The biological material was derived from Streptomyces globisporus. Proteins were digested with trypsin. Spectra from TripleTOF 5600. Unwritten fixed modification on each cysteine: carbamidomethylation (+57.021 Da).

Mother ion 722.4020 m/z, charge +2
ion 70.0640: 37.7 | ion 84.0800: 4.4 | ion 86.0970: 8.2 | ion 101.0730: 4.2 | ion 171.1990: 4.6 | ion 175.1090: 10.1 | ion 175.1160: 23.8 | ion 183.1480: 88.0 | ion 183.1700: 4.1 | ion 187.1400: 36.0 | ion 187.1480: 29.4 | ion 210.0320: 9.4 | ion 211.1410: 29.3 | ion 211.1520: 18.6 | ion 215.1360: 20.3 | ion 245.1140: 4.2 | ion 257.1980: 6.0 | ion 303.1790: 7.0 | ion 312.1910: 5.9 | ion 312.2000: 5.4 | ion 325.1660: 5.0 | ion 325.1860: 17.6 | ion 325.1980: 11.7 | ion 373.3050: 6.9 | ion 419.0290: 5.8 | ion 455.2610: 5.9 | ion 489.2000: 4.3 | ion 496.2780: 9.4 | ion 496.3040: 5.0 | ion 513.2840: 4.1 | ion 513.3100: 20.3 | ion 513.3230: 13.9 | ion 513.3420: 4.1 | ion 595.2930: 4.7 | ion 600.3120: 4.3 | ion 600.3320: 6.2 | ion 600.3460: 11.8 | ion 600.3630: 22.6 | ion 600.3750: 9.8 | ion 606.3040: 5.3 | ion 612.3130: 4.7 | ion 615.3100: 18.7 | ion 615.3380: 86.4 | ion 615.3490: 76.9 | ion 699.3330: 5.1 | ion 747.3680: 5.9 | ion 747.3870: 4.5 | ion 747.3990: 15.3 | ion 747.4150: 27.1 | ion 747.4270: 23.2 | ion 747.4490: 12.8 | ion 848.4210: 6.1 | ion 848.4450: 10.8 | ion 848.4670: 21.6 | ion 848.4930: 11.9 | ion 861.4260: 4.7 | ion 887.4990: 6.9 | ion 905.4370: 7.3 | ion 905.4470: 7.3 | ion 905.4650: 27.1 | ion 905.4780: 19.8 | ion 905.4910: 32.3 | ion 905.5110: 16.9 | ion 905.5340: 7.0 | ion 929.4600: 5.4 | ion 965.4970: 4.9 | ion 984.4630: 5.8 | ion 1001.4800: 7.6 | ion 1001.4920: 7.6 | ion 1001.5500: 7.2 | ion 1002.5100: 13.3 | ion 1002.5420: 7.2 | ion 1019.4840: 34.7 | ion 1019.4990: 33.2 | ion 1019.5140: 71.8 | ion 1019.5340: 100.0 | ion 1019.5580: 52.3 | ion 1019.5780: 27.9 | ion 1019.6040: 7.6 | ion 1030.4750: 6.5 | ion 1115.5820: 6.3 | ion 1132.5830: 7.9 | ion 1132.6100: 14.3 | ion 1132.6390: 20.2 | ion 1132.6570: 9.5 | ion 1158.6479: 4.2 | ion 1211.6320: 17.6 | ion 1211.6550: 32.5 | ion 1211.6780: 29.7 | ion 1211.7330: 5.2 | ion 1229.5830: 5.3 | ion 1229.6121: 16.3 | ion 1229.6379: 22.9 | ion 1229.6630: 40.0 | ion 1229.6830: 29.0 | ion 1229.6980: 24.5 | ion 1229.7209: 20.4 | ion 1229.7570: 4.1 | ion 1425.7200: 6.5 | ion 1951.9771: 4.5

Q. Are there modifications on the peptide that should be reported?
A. The answer is no.

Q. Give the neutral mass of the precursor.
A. M = (m/z − 1.00728) × 2 = 1442.789 Da.

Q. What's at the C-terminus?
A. R (arginine).

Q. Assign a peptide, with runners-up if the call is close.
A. TLPINGTFSPLQR (prob. 99%)

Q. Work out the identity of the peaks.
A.
m/z 70.0640: imm(P)
m/z 86.0970: imm(L/I)
m/z 175.1160: y1
m/z 215.1360: b2
m/z 303.1790: y2
m/z 312.1910: b3
m/z 325.1860: internal PIN
m/z 496.2780: y4-NH3
m/z 513.3100: y4
m/z 600.3460: y5
m/z 615.3380: y11 2+
m/z 747.4150: y6
m/z 848.4670: y7
m/z 905.4780: y8
m/z 1002.5100: y9-NH3
m/z 1019.5340: y9
m/z 1115.5820: y10-NH3
m/z 1132.6100: y10
m/z 1211.6550: y11-H2O
m/z 1229.6630: y11

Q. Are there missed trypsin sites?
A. Zero missed sites.